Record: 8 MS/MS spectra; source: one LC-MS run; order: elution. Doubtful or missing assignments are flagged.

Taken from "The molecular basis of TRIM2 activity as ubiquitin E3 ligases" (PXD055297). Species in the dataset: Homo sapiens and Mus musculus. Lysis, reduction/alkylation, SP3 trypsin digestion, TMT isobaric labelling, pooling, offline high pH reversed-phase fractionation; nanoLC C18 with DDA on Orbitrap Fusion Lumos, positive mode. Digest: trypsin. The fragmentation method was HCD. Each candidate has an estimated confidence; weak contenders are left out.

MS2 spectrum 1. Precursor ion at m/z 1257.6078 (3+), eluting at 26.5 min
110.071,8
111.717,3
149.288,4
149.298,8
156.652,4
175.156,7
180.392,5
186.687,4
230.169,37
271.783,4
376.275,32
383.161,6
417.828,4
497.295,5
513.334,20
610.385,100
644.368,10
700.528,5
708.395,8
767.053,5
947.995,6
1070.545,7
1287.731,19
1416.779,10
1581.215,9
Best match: (+229.16)-LK(+229.16)TENAGDQHGGGGGGGSGAAGGGGGEN(+0.98)YDDPHK(+229.16) as its M+1 isotope (prob. 0.30) or (+229.16)-LK(+229.16)TENAGDQHGGGGGGGSGAAGGGGGENYDDPHK(+229.16) as its M+2 isotope (prob. 0.20) or (+229.16)-LK(+229.16)TENAGDQ(+0.98)HGGGGGGGSGAAGGGGGENYDDPHK(+229.16) as its M+1 isotope (prob. 0.05) or none of these (prob. 0.45)
Assignments (first sequence): 110.071 -> Imm-H | 230.169 -> cleaved tag | 376.275 -> y(1) | 513.334 -> y(2) | 610.385 -> y(3) | 644.368 -> b(8)^2 | 708.395 -> b(9)^2 | 947.995 -> b(16)^2 | 1287.731 -> b(8)

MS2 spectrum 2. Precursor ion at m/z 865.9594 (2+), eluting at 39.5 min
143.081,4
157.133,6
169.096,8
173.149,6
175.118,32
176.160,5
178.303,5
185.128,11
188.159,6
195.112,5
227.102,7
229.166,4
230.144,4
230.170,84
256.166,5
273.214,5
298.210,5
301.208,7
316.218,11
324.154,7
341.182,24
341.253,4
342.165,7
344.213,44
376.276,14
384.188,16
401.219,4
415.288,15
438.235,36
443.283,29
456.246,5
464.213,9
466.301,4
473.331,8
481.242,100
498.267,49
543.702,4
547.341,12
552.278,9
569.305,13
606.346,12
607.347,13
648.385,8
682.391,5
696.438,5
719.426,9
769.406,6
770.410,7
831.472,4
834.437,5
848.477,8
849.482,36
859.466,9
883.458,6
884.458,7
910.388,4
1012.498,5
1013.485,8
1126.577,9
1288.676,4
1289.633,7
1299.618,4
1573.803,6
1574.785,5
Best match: (+229.16)-NVYYNEATGNK(+229.16) (prob. 0.99)
Theoretical neutral mass: 1729.9041 Da
Precursor error: +0.1 ppm
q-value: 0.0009
Residues whose order the peaks leave open: G9-N10
Assignments: 230.170 -> cleaved tag | 316.218 -> a(1) | 344.213 -> b(1) | 376.276 -> y(1) | 415.288 -> a(2) | 443.283 -> b(2) | 547.341 -> y(3) | 606.346 -> b(3) | 648.385 -> y(4) | 719.426 -> y(5) | 769.406 -> b(4) | 848.477 -> y(6) | 883.458 -> b(5) | 1012.498 -> b(6)

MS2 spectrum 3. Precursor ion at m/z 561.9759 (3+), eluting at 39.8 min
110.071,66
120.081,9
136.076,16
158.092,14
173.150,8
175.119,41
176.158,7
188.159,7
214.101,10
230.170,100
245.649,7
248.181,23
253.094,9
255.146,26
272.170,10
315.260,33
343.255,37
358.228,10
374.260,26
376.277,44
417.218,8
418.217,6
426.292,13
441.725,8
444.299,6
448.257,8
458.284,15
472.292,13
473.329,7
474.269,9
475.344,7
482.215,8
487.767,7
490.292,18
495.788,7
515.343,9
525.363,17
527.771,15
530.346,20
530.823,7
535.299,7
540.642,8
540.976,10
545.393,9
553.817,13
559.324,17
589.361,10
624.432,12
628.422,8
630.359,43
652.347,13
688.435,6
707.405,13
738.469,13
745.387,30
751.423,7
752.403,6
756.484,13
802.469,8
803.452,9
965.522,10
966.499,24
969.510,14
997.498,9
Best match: (+229.16)-IM(+15.99)VVNHDASSIPR (prob. 0.99)
Theoretical neutral mass: 1682.8977 Da
Precursor error: +4.9 ppm
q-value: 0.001
Residues whose order the peaks leave open: S10-I11
Assignments: 110.071 -> Imm-H | 158.092 -> y(1)-NH3 | 175.119 -> y(1) | 230.170 -> cleaved tag | 255.146 -> y(2)-NH3 | 272.170 -> y(2) | 315.260 -> a(1) | 343.255 -> b(1) | 426.292 -> b(2)-CH4SO | 441.725 -> y(8)^2 | 472.292 -> y(4) | 490.292 -> b(2) | 525.363 -> b(3)-CH4SO | 527.771 -> b(7)^2 | 540.642 -> precursor-CH4SO^3 | 540.976 -> precursor-CH4SO^3 13C | 559.324 -> y(5) | 589.361 -> b(3) | 624.432 -> b(4)-CH4SO | 630.359 -> y(6) | 688.435 -> b(4) | 738.469 -> b(5)-CH4SO | 745.387 -> y(7) | 802.469 -> b(5)

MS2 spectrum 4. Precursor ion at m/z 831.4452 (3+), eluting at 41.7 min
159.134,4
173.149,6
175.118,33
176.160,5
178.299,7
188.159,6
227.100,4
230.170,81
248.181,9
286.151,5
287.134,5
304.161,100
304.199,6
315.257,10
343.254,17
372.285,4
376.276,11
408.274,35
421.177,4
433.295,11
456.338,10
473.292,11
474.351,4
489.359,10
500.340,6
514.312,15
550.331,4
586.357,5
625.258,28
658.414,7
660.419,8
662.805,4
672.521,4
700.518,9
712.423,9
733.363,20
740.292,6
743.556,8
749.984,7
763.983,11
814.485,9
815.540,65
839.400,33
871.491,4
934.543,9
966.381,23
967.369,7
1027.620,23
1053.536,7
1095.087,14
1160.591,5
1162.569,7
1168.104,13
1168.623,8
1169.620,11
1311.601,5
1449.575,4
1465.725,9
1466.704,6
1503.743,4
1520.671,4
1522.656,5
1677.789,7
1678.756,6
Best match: (+229.16)-IK(+229.16)DPDASK(+229.16)PEDW(+3.99)DER (prob. 0.35) or none of these (prob. 0.65)
Assignments: 175.118 -> y(1) | 230.170 -> cleaved tag | 286.151 -> y(2)-H2O | 287.134 -> y(2)-NH3 | 304.161 -> y(2) | 315.257 -> a(1) | 343.254 -> b(1) | 408.274 -> b(3)^2 | 473.292 -> K(+229.16)D internal | 514.312 -> b(5)^2 | 672.521 -> a(2) | 700.518 -> b(2) | 733.363 -> y(10)^2 | 815.540 -> b(3) | 839.400 -> y(12)^2 | 1027.620 -> b(5) | 1095.087 -> b(13)^2 | 1465.725 -> y(10) | 1677.789 -> y(12)

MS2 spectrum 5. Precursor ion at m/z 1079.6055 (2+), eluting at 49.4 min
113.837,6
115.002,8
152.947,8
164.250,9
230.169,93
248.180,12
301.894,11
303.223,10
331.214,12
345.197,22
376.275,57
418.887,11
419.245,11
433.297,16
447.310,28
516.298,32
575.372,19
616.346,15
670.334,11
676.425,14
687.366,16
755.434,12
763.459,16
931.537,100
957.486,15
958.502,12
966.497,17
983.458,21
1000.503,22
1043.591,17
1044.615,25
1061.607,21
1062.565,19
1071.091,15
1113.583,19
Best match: (+229.16)-DGRGAAQN(+0.98)IIPASTGAAK(+229.16) as its M+1 isotope (prob. 0.75) or (+229.16)-DGRGAAQ(+0.98)NIIPASTGAAK(+229.16) as its M+1 isotope (prob. 0.10) or none of these (prob. 0.15)
Assignments (first sequence): 230.169 -> cleaved tag | 345.197 -> b(1) | 376.275 -> y(1) | 447.310 -> y(2) | 575.372 -> y(4) | 676.425 -> y(5) | 763.459 -> y(6) | 931.537 -> y(8) | 983.458 -> b(8)-NH3 | 1000.503 -> b(8) | 1044.615 -> y(9) | 1113.583 -> b(9)

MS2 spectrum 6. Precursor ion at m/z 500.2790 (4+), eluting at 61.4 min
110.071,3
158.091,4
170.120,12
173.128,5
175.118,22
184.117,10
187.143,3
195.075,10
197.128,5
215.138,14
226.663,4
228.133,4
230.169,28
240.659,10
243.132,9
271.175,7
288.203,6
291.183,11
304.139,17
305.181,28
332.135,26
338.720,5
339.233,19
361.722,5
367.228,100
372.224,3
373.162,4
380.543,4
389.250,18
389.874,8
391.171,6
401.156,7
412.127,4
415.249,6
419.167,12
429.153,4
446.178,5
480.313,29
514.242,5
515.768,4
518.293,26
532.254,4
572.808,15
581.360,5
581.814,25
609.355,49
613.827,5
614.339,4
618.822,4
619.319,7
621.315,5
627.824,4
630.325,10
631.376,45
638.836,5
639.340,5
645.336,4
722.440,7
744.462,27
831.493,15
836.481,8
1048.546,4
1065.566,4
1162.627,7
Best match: no confident match

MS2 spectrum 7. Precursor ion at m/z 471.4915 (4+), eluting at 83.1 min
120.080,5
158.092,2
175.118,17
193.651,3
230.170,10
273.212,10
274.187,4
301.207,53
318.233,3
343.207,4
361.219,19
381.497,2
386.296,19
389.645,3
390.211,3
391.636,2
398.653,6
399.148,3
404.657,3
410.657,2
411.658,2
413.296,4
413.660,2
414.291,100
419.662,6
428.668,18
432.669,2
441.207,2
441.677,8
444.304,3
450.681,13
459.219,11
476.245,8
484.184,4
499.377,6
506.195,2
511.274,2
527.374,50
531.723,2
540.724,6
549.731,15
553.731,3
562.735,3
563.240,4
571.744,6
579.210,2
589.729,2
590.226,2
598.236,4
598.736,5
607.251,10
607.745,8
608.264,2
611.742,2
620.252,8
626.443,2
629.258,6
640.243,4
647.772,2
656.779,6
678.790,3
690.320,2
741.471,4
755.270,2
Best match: (+229.16)-AILVDLEPGTMDSVR, carrying a calcium ion in place of two protons (+37.947 Da) at an undetermined site (prob. 0.90)
Assignments: 158.092 -> y(1)-NH3 | 175.118 -> y(1) | 230.170 -> cleaved tag | 273.212 -> a(1) | 274.187 -> y(2) | 301.207 -> b(1) | 343.207 -> y(3)-H2O | 361.219 -> y(3) | 386.296 -> a(2) | 414.291 -> b(2) | 459.219 -> y(4)-NH3 | 476.245 -> y(4) | 499.377 -> a(3) | 506.195 -> y(9)-H2O^2 | 527.374 -> b(3) | 562.735 -> y(10)-H2O^2 | 563.240 -> y(10)-H2O^2 13C | 571.744 -> y(10)^2 | 620.252 -> y(11)-H2O^2 | 626.443 -> b(4) | 629.258 -> y(11)^2 | 678.790 -> y(12)^2 | 690.320 -> y(6)-H2O | 741.471 -> b(5)

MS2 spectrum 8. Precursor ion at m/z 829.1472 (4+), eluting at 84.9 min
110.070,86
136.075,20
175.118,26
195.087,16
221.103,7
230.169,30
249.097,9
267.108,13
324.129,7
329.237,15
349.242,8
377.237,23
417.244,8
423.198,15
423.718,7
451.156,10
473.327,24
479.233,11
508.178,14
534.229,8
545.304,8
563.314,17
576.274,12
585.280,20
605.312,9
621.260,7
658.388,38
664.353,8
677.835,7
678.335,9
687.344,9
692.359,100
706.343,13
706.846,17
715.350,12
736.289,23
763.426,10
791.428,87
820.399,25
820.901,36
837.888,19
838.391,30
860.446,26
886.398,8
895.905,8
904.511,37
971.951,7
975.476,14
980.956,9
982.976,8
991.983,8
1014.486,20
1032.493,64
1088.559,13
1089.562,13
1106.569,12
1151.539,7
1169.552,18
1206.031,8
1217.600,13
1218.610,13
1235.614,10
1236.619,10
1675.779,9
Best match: no reliable match